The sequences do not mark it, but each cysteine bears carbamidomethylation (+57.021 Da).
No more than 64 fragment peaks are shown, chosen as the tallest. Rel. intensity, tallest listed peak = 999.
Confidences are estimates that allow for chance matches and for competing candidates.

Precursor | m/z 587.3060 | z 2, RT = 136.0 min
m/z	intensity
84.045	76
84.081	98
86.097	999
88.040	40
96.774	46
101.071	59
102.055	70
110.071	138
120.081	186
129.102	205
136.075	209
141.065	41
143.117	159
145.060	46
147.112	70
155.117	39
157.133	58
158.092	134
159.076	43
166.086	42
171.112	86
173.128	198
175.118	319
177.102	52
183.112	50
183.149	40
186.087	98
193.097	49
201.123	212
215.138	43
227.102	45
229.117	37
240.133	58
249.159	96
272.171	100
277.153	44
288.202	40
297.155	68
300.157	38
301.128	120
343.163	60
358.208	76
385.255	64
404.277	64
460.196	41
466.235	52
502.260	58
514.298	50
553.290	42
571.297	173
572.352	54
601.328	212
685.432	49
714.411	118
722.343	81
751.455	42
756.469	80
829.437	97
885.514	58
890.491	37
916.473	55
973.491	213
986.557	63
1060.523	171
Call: LSGSDLSELPR (confidence 99%)
Modified residues: none
Calculated mass: 1172.6037 Da
Intensity explained: 51%
Bonds covered: 10 of 10
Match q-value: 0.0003
Neutral mass: 1172.597 Da
Peak annotations: {"175.118": "y1", "272.171": "y2", "385.255": "y3", "514.298": "y4", "601.328": "y5", "714.411": "y6", "829.437": "y7", "916.473": "y8", "973.491": "y9", "1060.523": "y10", "201.123": "b2", "158.092": "y1-NH3", "183.112": "b2-H2O", "240.133": "b3-H2O", "173.128": "a2", "145.060": "internal SG", "229.117": "internal DL", "84.045": "imm E-H2O", "86.097": "imm L/I", "88.040": "imm D", "102.055": "imm E"}

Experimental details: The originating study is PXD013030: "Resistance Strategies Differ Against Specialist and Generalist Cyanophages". Experimental condition: organism: Synechococcus; treatment: cyanophage infection. Proteins were cut into peptides with trypsin. Instrument: Q Exactive; fragmentation: HCD.